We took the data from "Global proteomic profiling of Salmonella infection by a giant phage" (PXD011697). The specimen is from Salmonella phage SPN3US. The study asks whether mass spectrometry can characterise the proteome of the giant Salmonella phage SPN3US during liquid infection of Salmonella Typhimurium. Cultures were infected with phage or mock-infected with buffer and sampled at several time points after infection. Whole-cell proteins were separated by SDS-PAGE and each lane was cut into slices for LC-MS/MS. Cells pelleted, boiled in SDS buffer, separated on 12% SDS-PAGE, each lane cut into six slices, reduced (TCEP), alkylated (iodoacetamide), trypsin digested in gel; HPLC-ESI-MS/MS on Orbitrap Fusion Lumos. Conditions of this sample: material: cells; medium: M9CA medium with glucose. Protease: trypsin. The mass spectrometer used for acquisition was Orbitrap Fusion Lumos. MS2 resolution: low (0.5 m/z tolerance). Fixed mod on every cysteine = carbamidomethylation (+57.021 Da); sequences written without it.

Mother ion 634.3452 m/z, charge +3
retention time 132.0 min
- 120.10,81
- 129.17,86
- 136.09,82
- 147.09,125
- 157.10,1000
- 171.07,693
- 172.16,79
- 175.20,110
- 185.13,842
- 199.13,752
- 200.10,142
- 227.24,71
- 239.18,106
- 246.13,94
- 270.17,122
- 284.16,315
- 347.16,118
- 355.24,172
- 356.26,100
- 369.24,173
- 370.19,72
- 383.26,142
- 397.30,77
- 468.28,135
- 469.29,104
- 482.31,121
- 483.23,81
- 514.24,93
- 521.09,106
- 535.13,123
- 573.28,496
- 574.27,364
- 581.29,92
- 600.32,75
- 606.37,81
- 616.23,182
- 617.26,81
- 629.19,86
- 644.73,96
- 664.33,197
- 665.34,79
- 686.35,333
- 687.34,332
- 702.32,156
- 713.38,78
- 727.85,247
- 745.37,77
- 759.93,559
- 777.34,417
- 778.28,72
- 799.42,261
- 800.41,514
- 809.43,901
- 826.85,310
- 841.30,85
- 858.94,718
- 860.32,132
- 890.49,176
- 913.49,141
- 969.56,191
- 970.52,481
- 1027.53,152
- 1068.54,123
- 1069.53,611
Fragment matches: 147.09 y(1), 246.13 y(2), 347.16 y(3), 664.33 y(6), 777.34 y(7), 890.49 y(8), 1027.53 y(9), 514.24 y(9)++, 644.73 y(11)++, 702.32 y(12)++, 759.93 y(13)++, 809.43 y(14)++, 858.94 y(15)++, 573.28 y(15)+++, 185.13 b(2), 284.16 b(3), 383.26 b(4), 157.10 a(2), 355.24 a(4), 120.10 Imm-F, 665.34 y(6) M+1, 778.28 y(7) M+1
Candidate: ALVVDDNFHLLGM[Oxidation]ITVK
Est. probability: 99%
Modified residues: oxidation on M13 | Calculated monoisotopic mass: 1900.0128 Da | Intensity explained: 46% | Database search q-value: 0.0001